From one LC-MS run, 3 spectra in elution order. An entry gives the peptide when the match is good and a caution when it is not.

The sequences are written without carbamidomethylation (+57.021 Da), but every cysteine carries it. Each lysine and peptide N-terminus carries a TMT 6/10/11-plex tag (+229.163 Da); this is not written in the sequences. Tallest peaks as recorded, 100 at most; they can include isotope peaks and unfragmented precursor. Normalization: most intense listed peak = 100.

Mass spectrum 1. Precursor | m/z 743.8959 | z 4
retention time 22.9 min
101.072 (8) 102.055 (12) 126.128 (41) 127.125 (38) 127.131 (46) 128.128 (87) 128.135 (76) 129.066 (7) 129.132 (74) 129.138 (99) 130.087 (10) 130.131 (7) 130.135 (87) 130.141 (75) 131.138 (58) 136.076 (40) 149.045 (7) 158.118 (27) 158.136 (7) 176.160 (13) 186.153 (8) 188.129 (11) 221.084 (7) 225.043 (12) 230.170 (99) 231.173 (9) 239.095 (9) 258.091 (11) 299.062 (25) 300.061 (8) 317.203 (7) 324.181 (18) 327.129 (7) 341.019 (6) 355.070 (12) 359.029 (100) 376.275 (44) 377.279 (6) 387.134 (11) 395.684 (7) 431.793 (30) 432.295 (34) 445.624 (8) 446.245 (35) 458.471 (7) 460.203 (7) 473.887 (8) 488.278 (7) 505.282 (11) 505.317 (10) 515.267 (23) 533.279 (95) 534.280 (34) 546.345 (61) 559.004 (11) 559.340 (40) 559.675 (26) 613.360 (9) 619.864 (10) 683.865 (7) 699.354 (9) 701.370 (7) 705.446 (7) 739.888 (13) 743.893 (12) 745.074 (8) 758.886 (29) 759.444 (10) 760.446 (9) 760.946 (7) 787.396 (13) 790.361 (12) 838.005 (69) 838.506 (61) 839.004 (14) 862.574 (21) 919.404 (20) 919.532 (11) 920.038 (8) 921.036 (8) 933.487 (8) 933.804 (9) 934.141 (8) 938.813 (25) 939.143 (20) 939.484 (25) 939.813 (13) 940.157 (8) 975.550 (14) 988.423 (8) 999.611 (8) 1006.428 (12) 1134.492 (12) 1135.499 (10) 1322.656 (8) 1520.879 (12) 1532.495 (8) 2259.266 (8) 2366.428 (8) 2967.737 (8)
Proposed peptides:
1. SESPCESQYPNEKDKEK via the M+1 peak - 99%
Intensity explained: 68%
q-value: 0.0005
Organism: Mus musculus
Measured neutral mass: 2971.554 Da (M+1 peak)
Stretches of unproven order: P4-C5, P10-E12, K13-D14
Annotation: reporter = 129.138 | intact tag = 230.170 | b3 = 533.279 | reporter = 128.128 | reporter = 130.135 | reporter = 128.135 | reporter = 130.141 | reporter = 129.132 | y8^2+ = 838.005 | y8^2+ isotope = 838.506 | reporter = 131.138 | reporter = 127.131 | y1 = 376.275 | reporter = 126.128 | Y immonium = 136.076 | y8^3+ isotope = 559.340 | reporter = 127.125 | b2 = 446.245 | b3 isotope = 534.280 | y3^2+ isotope = 432.295 | y3^2+ = 431.793 | y8^3+ 2nd isotope = 559.675 | b3-18 = 515.267 | y3 = 862.574 | b6 = 919.404 | y8^2+ 2nd isotope = 839.004 | b7 = 1006.428 | b8 = 1134.492 | E immonium = 102.055 | b5 = 790.361 | int(PCE) = 387.134 | y9^2+ = 919.532 | a3 = 505.282 | y8^3+ = 559.004 | y2 = 505.317 | b8 isotope = 1135.499 | y9^3+ = 613.360 | intact tag isotope = 231.173 | Q immonium = 101.072 | y5^3+ = 445.624 | y9^2+ isotope = 920.038 | b7-18 = 988.423 | b1 = 317.203 | reporter = 130.131 | y1 isotope = 377.279

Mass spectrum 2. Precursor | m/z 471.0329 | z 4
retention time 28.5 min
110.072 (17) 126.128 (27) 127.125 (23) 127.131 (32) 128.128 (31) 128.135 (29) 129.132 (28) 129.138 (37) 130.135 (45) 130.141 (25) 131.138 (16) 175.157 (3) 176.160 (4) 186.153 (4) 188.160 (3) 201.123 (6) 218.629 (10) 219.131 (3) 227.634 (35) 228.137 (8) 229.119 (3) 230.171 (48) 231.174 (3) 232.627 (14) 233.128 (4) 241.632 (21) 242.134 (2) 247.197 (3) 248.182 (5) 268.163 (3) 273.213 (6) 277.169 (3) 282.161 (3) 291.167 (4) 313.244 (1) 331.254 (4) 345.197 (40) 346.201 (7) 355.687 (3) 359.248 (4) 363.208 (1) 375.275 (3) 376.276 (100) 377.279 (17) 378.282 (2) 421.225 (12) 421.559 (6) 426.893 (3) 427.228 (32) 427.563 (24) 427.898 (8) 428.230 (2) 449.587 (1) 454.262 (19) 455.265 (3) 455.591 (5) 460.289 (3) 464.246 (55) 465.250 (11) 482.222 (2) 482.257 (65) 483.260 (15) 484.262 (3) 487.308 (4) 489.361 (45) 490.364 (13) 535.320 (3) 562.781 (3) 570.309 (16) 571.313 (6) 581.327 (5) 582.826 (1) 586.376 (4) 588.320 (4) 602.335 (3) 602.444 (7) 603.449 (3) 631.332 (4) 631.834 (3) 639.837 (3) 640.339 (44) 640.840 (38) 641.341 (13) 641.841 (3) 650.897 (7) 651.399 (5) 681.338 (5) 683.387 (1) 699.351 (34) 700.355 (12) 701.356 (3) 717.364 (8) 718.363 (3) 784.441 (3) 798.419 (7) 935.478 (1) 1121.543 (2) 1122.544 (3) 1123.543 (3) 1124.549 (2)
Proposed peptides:
1. DHVEKD[-18.0106]DIIK - 75%
2. DHVEKDD[-18.0106]IIK - 10%
These differ only in where the modification sits.
Organism: Mus musculus
Measured neutral mass: 1880.102 Da
Annotation for the first candidate: y1 = 376.276 | b2 = 482.257 | b2-18 = 464.246 | intact tag = 230.171 | y2 = 489.361 | reporter = 130.135 | b7^2+ = 640.339 | b1 = 345.197 | b7^2+ isotope = 640.840 | reporter = 129.138 | int(EKD[-18.0106]D) = 699.351 | reporter = 127.131 | b7^3+ = 427.228 | reporter = 128.128 | reporter = 128.135 | reporter = 129.132 | reporter = 126.128 | reporter = 130.141 | b7^3+ isotope = 427.563 | reporter = 127.125 | b2^2+ = 241.632 | a2 = 454.262 | H immonium = 110.072 | y1 isotope = 377.279 | reporter = 131.138 | int(KD[-18.0106]D) = 570.309 | b2 isotope = 483.260 | b2-18^2+ = 232.627 | y2 isotope = 490.364 | b7^2+ 2nd isotope = 641.341 | int(EKD[-18.0106]D) isotope = 700.355 | b2-18 isotope = 465.250 | b7^3+ 2nd isotope = 427.898 | b1 isotope = 346.201 | y3 = 602.444 | y7^2+ = 650.897 | int(VE-28) = 201.123 | int(KD[-18.0106]D) isotope = 571.313 | y7^2+ isotope = 651.399 | b3 = 581.327 | b7-18^2+ = 631.332 | int(EK) = 487.308 | b3^2+ = 291.167 | b2-18^2+ isotope = 233.128 | y6^2+ = 586.376 | y1-17 = 359.248 | b3-18^2+ = 282.161 | b4^2+ = 355.687 | intact tag isotope = 231.174 | int(EKD[-18.0106]D) 2nd isotope = 701.356 | y3 isotope = 603.449 | b7^2+ 3rd isotope = 641.841 | b2 2nd isotope = 484.262 | a2 isotope = 455.265 | int(VE) = 229.119 | b7-18^2+ isotope = 631.834 | b7^3+ 3rd isotope = 428.230 | y1 2nd isotope = 378.282 | b2^2+ isotope = 242.134 | b6^2+ = 582.826

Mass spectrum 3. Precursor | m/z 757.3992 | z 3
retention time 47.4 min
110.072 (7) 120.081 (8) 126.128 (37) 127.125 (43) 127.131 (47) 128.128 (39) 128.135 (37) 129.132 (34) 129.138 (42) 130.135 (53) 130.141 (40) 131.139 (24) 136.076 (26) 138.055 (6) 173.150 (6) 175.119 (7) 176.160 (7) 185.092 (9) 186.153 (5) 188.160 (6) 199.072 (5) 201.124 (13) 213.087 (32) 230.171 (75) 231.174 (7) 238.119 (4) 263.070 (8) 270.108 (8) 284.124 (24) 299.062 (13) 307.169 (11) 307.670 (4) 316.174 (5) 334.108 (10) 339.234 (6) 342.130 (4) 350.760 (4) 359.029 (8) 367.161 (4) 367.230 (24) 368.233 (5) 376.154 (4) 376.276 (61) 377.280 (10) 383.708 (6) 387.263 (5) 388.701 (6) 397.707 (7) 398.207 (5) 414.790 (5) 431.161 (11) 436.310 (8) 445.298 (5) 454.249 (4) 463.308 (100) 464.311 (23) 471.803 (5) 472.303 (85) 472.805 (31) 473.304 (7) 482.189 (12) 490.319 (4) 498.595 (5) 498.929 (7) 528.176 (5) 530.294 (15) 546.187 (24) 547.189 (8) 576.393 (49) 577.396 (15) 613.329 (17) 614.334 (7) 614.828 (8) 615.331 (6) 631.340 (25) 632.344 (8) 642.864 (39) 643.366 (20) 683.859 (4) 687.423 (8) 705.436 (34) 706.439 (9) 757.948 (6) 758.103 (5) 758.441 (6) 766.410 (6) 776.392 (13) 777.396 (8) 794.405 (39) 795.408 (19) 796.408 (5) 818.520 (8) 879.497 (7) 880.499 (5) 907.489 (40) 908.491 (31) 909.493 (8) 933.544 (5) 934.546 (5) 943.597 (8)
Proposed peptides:
1. HYTYLPDAM[+15.9949]DLELSK - 99%
Intensity explained: 78%
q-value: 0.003
Organism: Mus musculus
Measured neutral mass: 2269.176 Da
Stretches of unproven order: P6-M9
Annotation: y2 = 463.308 | intact tag = 230.171 | y1 = 376.276 | reporter = 130.135 | y3 = 576.393 | reporter = 127.131 | reporter = 127.125 | reporter = 129.138 | reporter = 130.141 | b5 = 907.489 | b4 = 794.405 | reporter = 128.128 | reporter = 128.135 | reporter = 126.128 | y4 = 705.436 | reporter = 129.132 | int(PD) = 213.087 | b5 isotope = 908.491 | Y immonium = 136.076 | b3 = 631.340 | reporter = 131.139 | b1 = 367.230 | int(PDA) = 284.124 | int(PDAM[+15.9949]D) = 546.187 | y2 isotope = 464.311 | b4 isotope = 795.408 | b3-18 = 613.329 | b2 = 530.294 | y3 isotope = 577.396 | int(LS) = 201.124 | b4-18 = 776.392 | b3-18^2+ = 307.169 | int(PDAM[+15.9949]) = 431.161 | int(DAM[+15.9949]) = 334.108 | y1 isotope = 377.280 | y4 isotope = 706.439 | int(PD-28) = 185.092 | y4-18 = 687.423 | y5 = 818.520 | int(M[+15.9949]D) = 263.070 | b3 isotope = 632.344 | b4-18 isotope = 777.396 | int(PDAM[+15.9949]D) isotope = 547.189 | b5 2nd isotope = 909.493 | intact tag isotope = 231.174 | b4^2+ = 397.707 | H immonium = 110.072 | b3-18 isotope = 614.334 | a5 = 879.497 | a1 = 339.234 | a4 = 766.410 | b4-18^2+ = 388.701 | b3^2+ = 316.174 | b1 isotope = 368.233 | b4^2+ isotope = 398.207 | b4 2nd isotope = 796.408 | y6 = 933.544 | y6 isotope = 934.546 | a5 isotope = 880.499 | y2-18 = 445.298 | b5^2+ = 454.249 | b3-18^2+ isotope = 307.670 | int(M[+15.9949]DL) = 376.154

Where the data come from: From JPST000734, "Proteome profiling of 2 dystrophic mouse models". Origin (species): Mus musculus. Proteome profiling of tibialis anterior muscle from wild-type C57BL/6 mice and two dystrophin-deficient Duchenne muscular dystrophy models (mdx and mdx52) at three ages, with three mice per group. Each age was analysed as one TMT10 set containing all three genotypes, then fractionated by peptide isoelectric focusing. Recorded for this sample: strain: C57BL/6 background; material: tibialis anterior muscle; health: mixed: healthy and Duchenne muscular dystrophy models; time: 80 weeks of age; multiplexed genotypes: wild type, mdx, mdx52 (3 mice each); fraction: IEF fraction 59. Cleaved with trypsin. The measurements used Q Exactive as the mass spectrometer and HCD for fragmentation.